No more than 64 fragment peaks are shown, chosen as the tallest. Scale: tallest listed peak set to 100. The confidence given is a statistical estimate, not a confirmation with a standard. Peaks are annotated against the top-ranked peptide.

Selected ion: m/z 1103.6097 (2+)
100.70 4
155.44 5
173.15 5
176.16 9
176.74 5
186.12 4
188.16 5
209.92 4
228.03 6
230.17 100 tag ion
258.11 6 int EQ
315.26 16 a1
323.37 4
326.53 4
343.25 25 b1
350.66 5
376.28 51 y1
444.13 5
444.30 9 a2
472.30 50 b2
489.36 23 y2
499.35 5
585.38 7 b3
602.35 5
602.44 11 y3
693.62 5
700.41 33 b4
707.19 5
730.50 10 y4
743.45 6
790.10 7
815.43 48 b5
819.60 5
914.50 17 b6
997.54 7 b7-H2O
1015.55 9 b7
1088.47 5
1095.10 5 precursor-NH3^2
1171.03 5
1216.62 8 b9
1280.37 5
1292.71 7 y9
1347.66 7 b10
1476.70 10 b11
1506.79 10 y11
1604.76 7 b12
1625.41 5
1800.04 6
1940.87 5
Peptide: [TMT6plex]-LELDDVTSNMEQIIK[TMT6plex]
Match probability: 99%
Mods: a TMT 6/10/11-plex tag on the N-terminus and a TMT 6/10/11-plex tag on K15; Formula: C90[13C]8H166N20[15N]2O32S; Error: +3.6 ppm; Matched intensity: 78%; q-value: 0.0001

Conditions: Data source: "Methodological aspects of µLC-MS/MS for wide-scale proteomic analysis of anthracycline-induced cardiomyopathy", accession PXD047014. Sample origin: Oryctolagus cuniculus. Conditions of this sample: strain: New Zealand White; material: left ventricular myocardium; tmt channels: daunorubicin-treated and saline control, 3 animals each. Protease: trypsin. Instrument used: Q Exactive. Fragmentation used: HCD.